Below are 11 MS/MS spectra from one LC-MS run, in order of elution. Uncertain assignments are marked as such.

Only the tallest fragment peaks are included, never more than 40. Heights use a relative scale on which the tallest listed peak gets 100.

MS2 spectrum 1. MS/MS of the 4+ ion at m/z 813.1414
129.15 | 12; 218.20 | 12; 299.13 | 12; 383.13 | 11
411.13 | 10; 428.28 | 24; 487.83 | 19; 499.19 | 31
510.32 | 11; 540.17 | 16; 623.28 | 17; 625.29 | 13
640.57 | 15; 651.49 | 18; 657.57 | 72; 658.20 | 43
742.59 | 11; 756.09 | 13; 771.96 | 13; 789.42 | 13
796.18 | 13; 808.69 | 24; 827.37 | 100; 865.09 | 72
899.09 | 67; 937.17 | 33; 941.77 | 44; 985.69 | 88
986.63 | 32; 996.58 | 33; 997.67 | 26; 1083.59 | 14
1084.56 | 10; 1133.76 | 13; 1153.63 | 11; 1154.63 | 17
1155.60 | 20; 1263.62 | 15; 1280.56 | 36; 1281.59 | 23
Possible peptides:
1) SD[-18.0106]NEETLGRPAQPPNAGESPHSPGVEDAPIAK | 0.15
2) S[-18.0106]DNEETLGRPAQPPNAGESPHSPGVEDAPIAK | 0.10
3) SDNE[-18.0106]ETLGRPAQPPNAGESPHSPGVEDAPIAK | 0.05
4) SDNEE[-18.0106]TLGRPAQPPNAGESPHSPGVEDAPIAK | 0.05
Neutral mass: 3248.536 Da
Peak labels (best match): 129.15 y1-H2O | 218.20 y2 | 299.13 b3 | 411.13 b4-NH3 | 428.28 y4 | 499.19 y5 | 540.17 b5-NH3 | 625.29 y19+++ | 657.57 y20+++ | 658.20 b6 | 756.09 y23+++ | 796.18 y16++ | 808.69 parent-H2O++++ | 827.37 y25+++ | 865.09 y26+++ | 937.17 y19++ | 941.77 y28+++ or b28+++ | 985.69 y20++ | 996.58 y10 | 997.67 y10 isotope | 1083.59 y11 | 1084.56 y11 isotope | 1133.76 y23++ | 1263.62 b12-NH3 | 1280.56 b12 | 1281.59 b12 isotope

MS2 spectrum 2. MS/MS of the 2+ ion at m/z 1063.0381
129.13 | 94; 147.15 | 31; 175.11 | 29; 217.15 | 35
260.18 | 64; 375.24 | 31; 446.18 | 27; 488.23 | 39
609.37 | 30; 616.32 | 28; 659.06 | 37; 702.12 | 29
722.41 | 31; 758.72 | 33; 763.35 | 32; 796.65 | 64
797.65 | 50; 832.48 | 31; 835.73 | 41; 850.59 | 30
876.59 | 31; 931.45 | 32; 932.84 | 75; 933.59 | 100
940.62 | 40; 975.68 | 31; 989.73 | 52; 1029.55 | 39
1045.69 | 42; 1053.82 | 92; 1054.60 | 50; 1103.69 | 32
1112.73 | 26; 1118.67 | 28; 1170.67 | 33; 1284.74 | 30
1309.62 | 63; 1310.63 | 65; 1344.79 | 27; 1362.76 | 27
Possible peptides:
1) MLKDKFNECGHVLYADIK isolated at M+1 | 0.99
Molecular formula: C95H150N24O27S2; Intensity explained: 41%; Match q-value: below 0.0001; From protein: Heterogeneous nuclear ribonucleoprotein M (Hnrnpm, Q9D0E1); Neutral mass: 2124.062 Da (M+1 peak)
Peak labels: 129.13 y1-H2O | 147.15 y1 | 217.15 a2 | 260.18 y2 | 375.24 y3 | 446.18 y4 | 488.23 b4 | 609.37 y5 | 616.32 b5 | 702.12 b12++ | 722.41 y6 | 763.35 b6 | 876.59 y15++ | 940.62 y16++ | 1053.82 parent-H2O++ | 1118.67 y10 | 1344.79 y12-NH3

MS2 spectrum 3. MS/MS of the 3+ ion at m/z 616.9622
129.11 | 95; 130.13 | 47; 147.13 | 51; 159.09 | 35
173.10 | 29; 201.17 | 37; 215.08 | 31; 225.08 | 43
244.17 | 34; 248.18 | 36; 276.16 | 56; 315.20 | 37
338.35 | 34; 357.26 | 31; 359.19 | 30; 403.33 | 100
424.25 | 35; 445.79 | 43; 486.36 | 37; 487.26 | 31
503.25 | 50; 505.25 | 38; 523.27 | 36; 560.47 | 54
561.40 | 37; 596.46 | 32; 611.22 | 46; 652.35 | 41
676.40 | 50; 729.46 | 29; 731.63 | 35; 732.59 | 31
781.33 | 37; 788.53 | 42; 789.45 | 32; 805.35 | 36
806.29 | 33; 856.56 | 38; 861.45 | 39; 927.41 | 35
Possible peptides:
1) EEVELQM[+15.9949]SSQPSTAPAK isolated at M+1 | 0.60
2) AATENSENDITMQSLPK | 0.05
Neutral mass: 1847.865 Da (M+1 peak)
Peak labels (best match): 129.11 y1-H2O | 147.13 y1 | 315.20 y3

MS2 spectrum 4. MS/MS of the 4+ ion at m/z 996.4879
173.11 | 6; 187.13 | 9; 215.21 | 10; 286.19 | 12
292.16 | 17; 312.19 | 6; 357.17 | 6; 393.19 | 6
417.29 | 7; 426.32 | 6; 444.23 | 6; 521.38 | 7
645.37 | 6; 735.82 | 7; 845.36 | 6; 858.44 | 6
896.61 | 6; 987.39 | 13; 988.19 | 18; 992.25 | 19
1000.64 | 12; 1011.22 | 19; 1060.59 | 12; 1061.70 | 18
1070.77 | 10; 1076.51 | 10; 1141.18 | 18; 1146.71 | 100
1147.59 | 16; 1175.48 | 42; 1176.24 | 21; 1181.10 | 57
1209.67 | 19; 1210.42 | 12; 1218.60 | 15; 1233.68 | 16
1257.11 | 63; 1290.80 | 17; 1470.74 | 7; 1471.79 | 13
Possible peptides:
1) LTDESPIQENLTEKGNTLPERTSGEPSVNAEIDQNR isolated at M+1 | 0.30
2) LTDESPIQENLTEKGNTLPERTSGEPSVN[+0.9840]AEIDQNR | 0.05
Neutral mass: 3981.922 Da (M+1 peak)
Peak labels (best match): 187.13 a2 | 215.21 b2 | 312.19 b3-H2O | 417.29 y3 | 645.37 y5 | 735.82 b13++ | 845.36 y7 | 1076.51 y29+++ | 1146.71 y31+++ | 1175.48 y32+++ | 1218.60 y33+++ | 1257.11 y23++ | 1470.74 b13

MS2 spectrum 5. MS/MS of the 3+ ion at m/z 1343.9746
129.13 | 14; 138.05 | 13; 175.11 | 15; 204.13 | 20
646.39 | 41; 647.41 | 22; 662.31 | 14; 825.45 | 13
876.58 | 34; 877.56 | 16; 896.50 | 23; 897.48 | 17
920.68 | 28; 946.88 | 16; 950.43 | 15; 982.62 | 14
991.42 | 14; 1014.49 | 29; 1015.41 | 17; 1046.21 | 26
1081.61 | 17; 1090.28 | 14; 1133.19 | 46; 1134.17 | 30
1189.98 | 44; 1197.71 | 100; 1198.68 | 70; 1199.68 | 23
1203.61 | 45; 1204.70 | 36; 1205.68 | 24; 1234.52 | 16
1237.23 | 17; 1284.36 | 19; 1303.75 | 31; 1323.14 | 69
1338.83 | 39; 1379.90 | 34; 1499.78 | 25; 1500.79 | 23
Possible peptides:
1) SSQQASHVAPKETFTYEWTVPKEM[+15.9949]GPTYADPVCLSK isolated at M+1 | 0.55
Neutral mass: 4028.902 Da (M+1 peak)
Peak labels: 129.13 y1-H2O | 175.11 b2 | 646.39 y6 | 647.41 y6 isotope | 825.45 b8 | 876.58 y16++ | 896.50 b9 | 946.88 b17++ | 1090.28 b19++ or b29+++

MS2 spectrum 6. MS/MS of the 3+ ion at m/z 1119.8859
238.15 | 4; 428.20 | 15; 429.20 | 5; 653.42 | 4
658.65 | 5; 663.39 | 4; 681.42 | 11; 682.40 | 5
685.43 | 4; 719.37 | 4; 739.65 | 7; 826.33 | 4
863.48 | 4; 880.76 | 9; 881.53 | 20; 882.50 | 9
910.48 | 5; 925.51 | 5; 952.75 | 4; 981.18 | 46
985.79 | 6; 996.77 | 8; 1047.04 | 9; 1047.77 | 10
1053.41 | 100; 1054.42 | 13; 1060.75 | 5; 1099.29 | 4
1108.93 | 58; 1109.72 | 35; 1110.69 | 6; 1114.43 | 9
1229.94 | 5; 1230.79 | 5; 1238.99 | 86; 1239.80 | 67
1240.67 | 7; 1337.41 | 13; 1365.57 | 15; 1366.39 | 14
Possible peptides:
1) AEPSAGDGPVPYPQSSGSLIMPRPN[+0.9840]SVAATSSTK | 0.25
2) AEPSAGDGPVPYPQSSGSLIMPRPNSVAATSSTK isolated at M+1 | 0.20
3) AEPSAGDGPVPYPQ[+0.9840]SSGSLIMPRPNSVAATSSTK | 0.10
Neutral mass: 3356.636 Da
Peak labels (best match): 428.20 a5 | 685.43 b8 | 863.48 b10-H2O | 880.76 y17++ | 881.53 b10 | 882.50 b10 isotope | 996.77 y20++ | 1053.41 y32+++ | 1060.75 y21++ | 1108.93 y22++ | 1238.99 y24++ | 1337.41 y26++ | 1365.57 y27++

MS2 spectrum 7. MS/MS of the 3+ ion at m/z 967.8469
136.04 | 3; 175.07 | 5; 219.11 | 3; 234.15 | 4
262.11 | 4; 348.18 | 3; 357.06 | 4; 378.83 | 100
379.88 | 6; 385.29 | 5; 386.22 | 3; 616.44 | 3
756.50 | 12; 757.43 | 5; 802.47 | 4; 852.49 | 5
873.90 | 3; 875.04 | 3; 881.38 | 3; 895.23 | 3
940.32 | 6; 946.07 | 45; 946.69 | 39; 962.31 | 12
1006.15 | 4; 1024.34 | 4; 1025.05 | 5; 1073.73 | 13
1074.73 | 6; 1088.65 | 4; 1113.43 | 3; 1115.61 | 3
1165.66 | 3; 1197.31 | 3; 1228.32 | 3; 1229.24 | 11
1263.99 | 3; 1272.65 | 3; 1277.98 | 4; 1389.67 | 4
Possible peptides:
1) FAEVTQEVEVARPVDKVIC[+31.9898]GLTPGRR | 0.35
Neutral mass: 2900.519 Da
Peak labels: 175.07 y1 | 219.11 b2 | 348.18 b3 | 378.83 y7++ | 616.44 y11++ | 756.50 y7 | 757.43 y7 isotope | 895.23 y24+++ | 962.31 parent-H2O+++ | 1006.15 b18++ | 1073.73 b19++ | 1115.61 b10-NH3 | 1228.32 y22++

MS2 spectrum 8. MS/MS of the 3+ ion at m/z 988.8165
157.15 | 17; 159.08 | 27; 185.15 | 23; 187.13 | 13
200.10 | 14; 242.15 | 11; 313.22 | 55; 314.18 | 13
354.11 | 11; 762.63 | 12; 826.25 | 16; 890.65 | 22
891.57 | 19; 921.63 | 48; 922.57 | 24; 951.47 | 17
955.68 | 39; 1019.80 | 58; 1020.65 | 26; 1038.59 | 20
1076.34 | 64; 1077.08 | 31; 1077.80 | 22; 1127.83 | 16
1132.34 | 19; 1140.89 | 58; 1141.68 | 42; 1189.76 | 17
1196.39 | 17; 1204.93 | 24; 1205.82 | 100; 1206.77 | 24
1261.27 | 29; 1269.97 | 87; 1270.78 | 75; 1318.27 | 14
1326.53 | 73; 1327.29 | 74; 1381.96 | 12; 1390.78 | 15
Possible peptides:
1) IAQLEEELEEEQSN[+0.9840]MELLNDRFRK | 0.35
2) IAQLEEELEEEQSNMELLN[+0.9840]DRFRK | 0.30
3) IAQLEEELEEEQ[+0.9840]SNMELLNDRFRK | 0.15
Neutral mass: 2963.428 Da
Peak labels (best match): 157.15 a2 or b3++ | 185.15 b2 | 313.22 b3 | 762.63 y12++ | 826.25 y13++ | 951.47 y23+++ | 955.68 y15++ | 1019.80 y16++ | 1038.59 b9-NH3 | 1076.34 y17++ | 1140.89 y18++ | 1205.82 y19++ | 1261.27 y20-H2O++ | 1269.97 y20++ | 1326.53 y21++ | 1390.78 y22++

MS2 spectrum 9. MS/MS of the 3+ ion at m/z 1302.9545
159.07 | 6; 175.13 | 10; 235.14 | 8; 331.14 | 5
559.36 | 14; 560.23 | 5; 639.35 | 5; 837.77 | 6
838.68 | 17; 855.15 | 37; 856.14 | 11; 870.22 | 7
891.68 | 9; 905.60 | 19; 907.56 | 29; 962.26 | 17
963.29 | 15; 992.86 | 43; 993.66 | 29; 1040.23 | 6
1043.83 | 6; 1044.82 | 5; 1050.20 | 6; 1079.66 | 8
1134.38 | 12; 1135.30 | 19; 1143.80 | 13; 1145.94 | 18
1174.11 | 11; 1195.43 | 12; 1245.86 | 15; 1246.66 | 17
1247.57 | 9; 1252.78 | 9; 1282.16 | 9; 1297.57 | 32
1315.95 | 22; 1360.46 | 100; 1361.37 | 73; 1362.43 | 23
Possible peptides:
1) ASDDWWEGRHNGIDGLIPHQYIVVQDTEDGVVER isolated at M+1 | 0.35
2) ASDDWWEGRHN[+0.9840]GIDGLIPHQYIVVQDTEDGVVER | 0.15
Neutral mass: 3905.842 Da (M+1 peak)
Peak labels (best match): 175.13 y1 | 559.36 y5 | 560.23 y5 isotope | 905.60 b16++ | 962.26 b17++ | 992.86 y17++ | 1040.23 y18-H2O++ | 1134.38 y20++ or b20-H2O++ | 1246.66 y11 | 1247.57 y11 isotope

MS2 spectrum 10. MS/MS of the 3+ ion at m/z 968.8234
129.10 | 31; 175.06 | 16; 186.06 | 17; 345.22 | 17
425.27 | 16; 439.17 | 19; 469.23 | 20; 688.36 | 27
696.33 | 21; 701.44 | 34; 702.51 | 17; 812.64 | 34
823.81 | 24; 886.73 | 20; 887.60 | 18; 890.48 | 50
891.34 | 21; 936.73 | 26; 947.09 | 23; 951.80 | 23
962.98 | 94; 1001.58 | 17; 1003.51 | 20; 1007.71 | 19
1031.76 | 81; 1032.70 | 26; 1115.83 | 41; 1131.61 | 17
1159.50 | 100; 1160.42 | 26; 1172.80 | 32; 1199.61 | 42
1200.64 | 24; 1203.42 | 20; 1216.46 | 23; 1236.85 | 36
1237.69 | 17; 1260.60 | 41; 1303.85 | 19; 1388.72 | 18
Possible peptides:
1) KGISLNMEQWSQLKEQISDIDDAVR isolated at M+1 | 0.85
Molecular formula: C124H203N35O43S; Intensity explained: 32%; From protein: Activated RNA polymerase II transcriptional coactivator p15 (Sub1, P11031); Neutral mass: 2903.448 Da (M+1 peak)
Peak labels: 175.06 y1 | 186.06 b2 | 345.22 y3 | 688.36 y6 | 701.44 b18+++ or b12++ | 886.73 b15++ | 890.48 y8 | 891.34 y8 isotope | 951.80 y16++ | 1001.58 b9 | 1003.51 y9 | 1007.71 b17++ | 1131.61 y10 | 1203.42 y20++ | 1260.60 y11 | 1388.72 y12

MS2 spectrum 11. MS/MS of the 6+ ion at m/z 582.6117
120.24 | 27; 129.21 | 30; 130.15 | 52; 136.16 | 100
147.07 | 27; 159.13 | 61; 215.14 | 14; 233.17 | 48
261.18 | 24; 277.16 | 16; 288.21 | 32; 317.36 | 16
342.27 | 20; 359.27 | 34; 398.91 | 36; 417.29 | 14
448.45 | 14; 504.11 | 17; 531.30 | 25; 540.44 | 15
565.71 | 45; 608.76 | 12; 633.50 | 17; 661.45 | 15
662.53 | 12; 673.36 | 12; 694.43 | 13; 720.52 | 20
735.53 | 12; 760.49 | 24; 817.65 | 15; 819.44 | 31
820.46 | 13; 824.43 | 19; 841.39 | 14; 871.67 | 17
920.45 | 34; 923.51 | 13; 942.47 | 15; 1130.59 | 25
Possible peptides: no confident match
Neutral mass: 3489.627 Da

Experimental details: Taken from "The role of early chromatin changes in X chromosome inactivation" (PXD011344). organism=Mus musculus. Protease used: trypsin. Setup: Orbitrap Fusion, HCD. Expect fragment mass errors of up to 0.5 m/z.